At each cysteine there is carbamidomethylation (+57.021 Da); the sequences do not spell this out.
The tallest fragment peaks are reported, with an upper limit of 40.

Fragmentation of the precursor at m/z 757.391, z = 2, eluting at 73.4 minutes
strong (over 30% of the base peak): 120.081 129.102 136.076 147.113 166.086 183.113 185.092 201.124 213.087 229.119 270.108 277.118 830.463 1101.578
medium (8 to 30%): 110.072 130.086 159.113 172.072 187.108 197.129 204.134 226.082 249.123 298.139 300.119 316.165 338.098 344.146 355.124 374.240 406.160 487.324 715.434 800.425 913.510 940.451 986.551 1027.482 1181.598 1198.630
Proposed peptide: EVSPDGVDLDLNLK
Chance of being right: 99%
Monoisotopic mass: 1512.7672 Da
Backbone bonds with an ion: 9 of 13
Explained peaks: 129.102 = y1-H2O; 130.086 = y1-NH3; 147.113 = y1; 201.124 = a2; 229.119 = b2; 270.108 = int. PDG; 298.139 = b3-H2O; 300.119 = int. SPD; 344.146 = int. DLD; 374.240 = y3; 487.324 = y4; 715.434 = y6; 830.463 = y7; 986.551 = y9; 1101.578 = y10; 1181.598 = y11-NH3; 1198.630 = y11

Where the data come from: The protease here was trypsin. Mass spectrometer: Q Exactive.